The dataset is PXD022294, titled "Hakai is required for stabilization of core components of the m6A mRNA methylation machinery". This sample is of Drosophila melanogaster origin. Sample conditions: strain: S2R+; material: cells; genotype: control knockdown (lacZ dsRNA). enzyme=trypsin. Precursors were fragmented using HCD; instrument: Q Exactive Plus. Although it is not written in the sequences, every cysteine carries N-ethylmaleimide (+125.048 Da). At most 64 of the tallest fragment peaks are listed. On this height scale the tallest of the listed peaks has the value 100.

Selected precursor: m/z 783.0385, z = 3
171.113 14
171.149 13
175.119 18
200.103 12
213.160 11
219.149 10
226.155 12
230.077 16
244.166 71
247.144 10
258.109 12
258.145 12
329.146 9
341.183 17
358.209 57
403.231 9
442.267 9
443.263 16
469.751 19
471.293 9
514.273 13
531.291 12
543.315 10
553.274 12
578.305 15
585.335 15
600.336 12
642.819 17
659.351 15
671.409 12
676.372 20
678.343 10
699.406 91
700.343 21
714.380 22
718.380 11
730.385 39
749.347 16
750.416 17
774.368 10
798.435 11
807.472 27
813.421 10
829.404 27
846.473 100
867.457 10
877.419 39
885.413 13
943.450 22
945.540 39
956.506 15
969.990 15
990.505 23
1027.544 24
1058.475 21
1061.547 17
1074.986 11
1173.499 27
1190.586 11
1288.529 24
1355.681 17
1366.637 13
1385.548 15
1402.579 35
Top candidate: KIEATGVFVNDDDNDENINPK
Confidence: 99%
Runners-up: none found
Calculated mass: 2346.0975 Da; Mass error: -1.7 ppm; Intensity explained: 54%; Bonds covered: 16 of 20; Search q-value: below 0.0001; Source protein: BcDNA.LD23634 (BcDNA.LD23634, Q9V3Y5)
Ion assignments:
  244.166 y2 +PK
  358.209 y3 +N
  471.293 y4 +I
  585.335 y5 +N
  714.380 y6 +E
  829.404 y7 +D
  943.450 y8 +N
  1058.475 y9 +D
  1173.499 y10 +D
  1288.529 y11 +D
  1402.579 y12 +N
  442.267 b4
  543.315 b5 +T
  600.336 b6 +G
  699.406 b7 +V
  846.473 b8 +F
  945.540 b9 +V
  226.155 y2-H2O
  341.183 y3-NH3
  1385.548 y12-NH3
  671.409 a7
  219.149 int(VF-CO)
  230.077 int(ND)
  247.144 int(VF)
  258.145 int(TGV)
  329.146 int(VND)
  403.231 int(GVFV)